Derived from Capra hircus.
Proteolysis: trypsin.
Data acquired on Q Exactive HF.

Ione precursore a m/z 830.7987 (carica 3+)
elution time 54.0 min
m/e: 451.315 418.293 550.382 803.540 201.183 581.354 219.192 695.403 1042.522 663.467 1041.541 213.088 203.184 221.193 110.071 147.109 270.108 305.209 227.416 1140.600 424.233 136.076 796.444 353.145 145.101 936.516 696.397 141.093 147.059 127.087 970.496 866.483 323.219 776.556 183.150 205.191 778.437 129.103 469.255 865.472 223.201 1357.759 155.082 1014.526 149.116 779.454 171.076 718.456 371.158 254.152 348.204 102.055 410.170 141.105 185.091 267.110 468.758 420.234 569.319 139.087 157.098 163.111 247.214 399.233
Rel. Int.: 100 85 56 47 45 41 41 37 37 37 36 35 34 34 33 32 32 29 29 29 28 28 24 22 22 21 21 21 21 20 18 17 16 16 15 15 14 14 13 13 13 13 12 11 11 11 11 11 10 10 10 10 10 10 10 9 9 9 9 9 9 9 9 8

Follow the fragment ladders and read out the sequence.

With m/z 830.7987 and charge 3+, the precursor has a neutral mass of 2489.374 Da.

y ions in order from the C-terminus, measured from water plus a proton (19.018):
y1 451.315: +432.297 = K(+304.21)
y2 550.382: +99.067 = V
y3 663.467: +113.085 = L/I
y4 776.556: +113.089 = L/I
From: last y ion; to: whole peptide (MH+); difference: 1713.83 = an open gap

b ions read from the N-terminal end; the starting point is a proton (1.007):
b1 418.293: +417.286 = L/I with the terminal +304.21
b2 581.354: +163.061 = Y
b3 695.403: +114.049 = N
b4 796.444: +101.041 = T
b? 970.496: +174.052 = a gap consistent with S + S
b? 1041.541: +71.045 = A
b? 1140.600: +99.059 = V

b 1140.600 plus y 776.556 differs from the neutral mass plus two protons by 574.23 = an open gap

So far the sequence reads [iTRAQ8plex]-LYNT[gap 174.052]AV[gap 574.23]LLVK[iTRAQ8plex], with masses in place of the unread parts. L is written for L/I.

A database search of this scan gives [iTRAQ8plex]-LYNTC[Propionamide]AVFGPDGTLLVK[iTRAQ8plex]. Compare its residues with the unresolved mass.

174.052 Da is C[Propionamide], whose residues add up to 174.046.
574.23 Da is FGPDGT, whose residues add up to 574.239.
Total: 2489.381 Da calculated, 2489.374 Da from the precursor.

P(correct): 90%
Peaks accounted for:
ion	m/z
y1	451.315
y2	550.382
y3	663.467
y4	776.556
b1	418.293
b2	581.354
b3	695.403
b4	796.444
b5	970.496
b6	1041.541
b7	1140.600
b4-H2O	778.437
int(GPD)	270.108
Imm-Y	136.076
whole tag	305.209